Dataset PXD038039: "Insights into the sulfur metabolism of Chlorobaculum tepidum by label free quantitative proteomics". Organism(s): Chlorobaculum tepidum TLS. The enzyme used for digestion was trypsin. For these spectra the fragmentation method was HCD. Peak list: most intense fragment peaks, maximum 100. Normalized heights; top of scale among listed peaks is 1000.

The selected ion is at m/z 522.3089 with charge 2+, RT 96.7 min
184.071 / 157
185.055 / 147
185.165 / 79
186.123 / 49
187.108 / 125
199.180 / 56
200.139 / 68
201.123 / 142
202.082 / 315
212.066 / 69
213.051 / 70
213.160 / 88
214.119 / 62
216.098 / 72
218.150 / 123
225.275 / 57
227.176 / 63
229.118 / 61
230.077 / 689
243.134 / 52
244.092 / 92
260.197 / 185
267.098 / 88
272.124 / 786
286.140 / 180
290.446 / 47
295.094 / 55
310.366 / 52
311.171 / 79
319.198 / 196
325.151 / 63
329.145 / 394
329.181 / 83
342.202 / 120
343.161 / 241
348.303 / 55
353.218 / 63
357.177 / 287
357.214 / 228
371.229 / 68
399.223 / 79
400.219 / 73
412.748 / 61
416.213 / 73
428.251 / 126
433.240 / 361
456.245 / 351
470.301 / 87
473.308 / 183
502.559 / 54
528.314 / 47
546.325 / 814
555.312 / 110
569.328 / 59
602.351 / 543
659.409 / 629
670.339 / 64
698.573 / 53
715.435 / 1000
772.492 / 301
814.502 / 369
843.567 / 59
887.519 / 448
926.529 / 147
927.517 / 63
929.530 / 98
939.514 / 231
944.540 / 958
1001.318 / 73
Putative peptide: VGDLLLNTAK
ID confidence: 0.99
Monoisotopic mass: 1042.6023 Da
Matched intensity: 43%
Organism: Chlorobaculum tepidum
Neutral mass: 1042.603 Da
Annotated peaks:
- 200.139: y2-18
- 201.123: y2-17
- 218.150: y2
- 272.124: b3
- 286.140: int GDL
- 311.171: int LNT-18
- 319.198: y3
- 329.181: int LNT
- 342.202: int DLL
- 399.223: int GDLL
- 400.219: int LNTA
- 416.213: y4-17
- 433.240: y4
- 528.314: y5-18
- 546.325: y5
- 659.409: y6
- 772.492: y7
- 887.519: y8
- 926.529: y9-18
- 927.517: y9-17
- 944.540: y9
Further peaks fit a co-eluting peptide: NDVIENVIK, charge 2, m/z 522.29; its peaks: b2 230.077, y2 260.197, b3 329.145, y4 473.308, y5 602.351, y6 715.435, y7 814.502, y8 929.530